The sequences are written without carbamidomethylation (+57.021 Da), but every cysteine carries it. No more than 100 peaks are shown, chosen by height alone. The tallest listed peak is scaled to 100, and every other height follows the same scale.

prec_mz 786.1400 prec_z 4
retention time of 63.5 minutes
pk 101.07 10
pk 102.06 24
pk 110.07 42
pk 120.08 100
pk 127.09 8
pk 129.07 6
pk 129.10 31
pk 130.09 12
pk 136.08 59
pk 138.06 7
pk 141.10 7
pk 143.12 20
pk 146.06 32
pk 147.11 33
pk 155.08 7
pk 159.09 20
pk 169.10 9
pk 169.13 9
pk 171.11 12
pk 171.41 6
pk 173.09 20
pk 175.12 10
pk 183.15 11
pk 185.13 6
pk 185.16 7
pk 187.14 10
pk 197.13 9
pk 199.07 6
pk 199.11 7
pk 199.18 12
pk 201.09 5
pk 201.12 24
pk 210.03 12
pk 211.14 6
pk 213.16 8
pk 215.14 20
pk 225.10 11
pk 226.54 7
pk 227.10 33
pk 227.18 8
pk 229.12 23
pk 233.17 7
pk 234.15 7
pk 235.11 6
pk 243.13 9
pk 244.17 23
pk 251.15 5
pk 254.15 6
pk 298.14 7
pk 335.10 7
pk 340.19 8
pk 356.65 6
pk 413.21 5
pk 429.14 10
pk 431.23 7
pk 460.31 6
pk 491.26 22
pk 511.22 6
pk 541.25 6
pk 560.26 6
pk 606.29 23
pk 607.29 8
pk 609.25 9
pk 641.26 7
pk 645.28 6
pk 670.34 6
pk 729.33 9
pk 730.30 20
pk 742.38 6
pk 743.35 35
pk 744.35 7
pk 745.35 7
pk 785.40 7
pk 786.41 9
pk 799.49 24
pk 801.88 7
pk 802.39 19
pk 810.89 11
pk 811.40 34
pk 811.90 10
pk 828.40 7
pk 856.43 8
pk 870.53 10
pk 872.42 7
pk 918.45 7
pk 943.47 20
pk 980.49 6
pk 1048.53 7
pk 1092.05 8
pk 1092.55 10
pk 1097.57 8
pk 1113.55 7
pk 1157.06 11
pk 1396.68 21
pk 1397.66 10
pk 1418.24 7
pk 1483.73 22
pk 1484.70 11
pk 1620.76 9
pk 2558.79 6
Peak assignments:
y1 +K	147.11
y4 +GTW	491.26
y5 +D	606.29
y6 +H	743.35
y7 +I	856.43
y8 +S	943.47
y10 +GL	1113.55
y12 2+ +PE	670.34
y13 +G	1396.68
y14 +S	1483.73
y14 2+	742.38
y15 +H	1620.76
y15 2+	810.89
y1-H2O	129.10
y1-NH3	130.09
y15-H2O 2+	801.88
y15-NH3 2+	802.39
y27-H2O 2+	1418.24
imm. E	102.06
imm. H	110.07
imm. F	120.08
imm. W	159.09
y6 13C	744.35
Potential peptides:
* (carb)-MNGTLTAVESFLTIHSGPEGLSIHDGTWK: high
Modified residues: carbamylation on the N-terminus
Monoisotopic mass: 3140.5237 Da
Precursor mass error: +2.3 ppm
Matched intensity: 37%
Bond coverage: 11 of 28
Protein: Saccharopine dehydrogenase-like oxidoreductase (SCCPDH, Q8NBX0)
Residues: 170-198
Stretches of unproven order: M1-I14, P18-E19, G20-L21, G26-W28

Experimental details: Source organism: Homo sapiens. Sample details: material: ejaculated spermatozoa. Digestion of the proteins employed trypsin. Fragmentation was done with HCD.